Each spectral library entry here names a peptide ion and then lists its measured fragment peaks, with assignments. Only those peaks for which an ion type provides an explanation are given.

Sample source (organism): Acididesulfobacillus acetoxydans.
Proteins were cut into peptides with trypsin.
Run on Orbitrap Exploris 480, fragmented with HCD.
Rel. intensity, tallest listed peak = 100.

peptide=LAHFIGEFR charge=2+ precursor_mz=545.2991
110.07 | 63 H immonium
120.08 | 9 F immonium
157.13 | 6 a2
175.12 | 12 y1
185.13 | 2 b2
209.10 | 11 int(AH)
257.14 | 12 int(HF-CO)
285.14 | 19 int(HF)
304.18 | 6 b3-H2O
305.16 | 4 y2-NH3
322.19 | 63 b3
356.17 | 5 int(AHF)
453.24 | 73 y7²⁺
469.26 | 11 b4
488.76 | 16 y8²⁺
508.25 | 30 y4
536.29 | 3 p-H2O²⁺
621.34 | 63 y5
768.41 | 100 b7
905.47 | 15 y7
976.51 | 8 y8
Confidence: 99%

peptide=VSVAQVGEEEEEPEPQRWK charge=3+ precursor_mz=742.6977
101.07 | 9 Q immonium
102.06 | 9 E immonium
129.10 | 43 y1-H2O
130.09 | 8 y1-NH3
147.11 | 11 y1
159.11 | 36 a2
169.10 | 12 b2-H2O
187.11 | 52 b2
200.11 | 22 int(AQ)
259.10 | 7 int(EE)
268.17 | 48 b3-H2O
286.18 | 9 b3
299.17 | 27 int(VAQ)
316.12 | 10 int(GEE)
333.20 | 9 y2
357.22 | 12 b4
357.71 | 13 y5²⁺
386.21 | 11 int(SVAQ)
470.76 | 12 y7²⁺
485.28 | 12 b5
664.33 | 11 y10²⁺
714.41 | 66 y5
821.88 | 100 y13²⁺
871.41 | 65 y14²⁺
926.45 | 15 y15-H2O²⁺
926.93 | 49 y15-NH3²⁺
935.44 | 36 y15²⁺
940.51 | 70 y7
970.96 | 80 y16²⁺
1020.49 | 31 y17²⁺
1064.02 | 31 y18²⁺
1069.56 | 24 y8
1456.68 | 9 y11
1642.77 | 13 y13
Confidence: 99%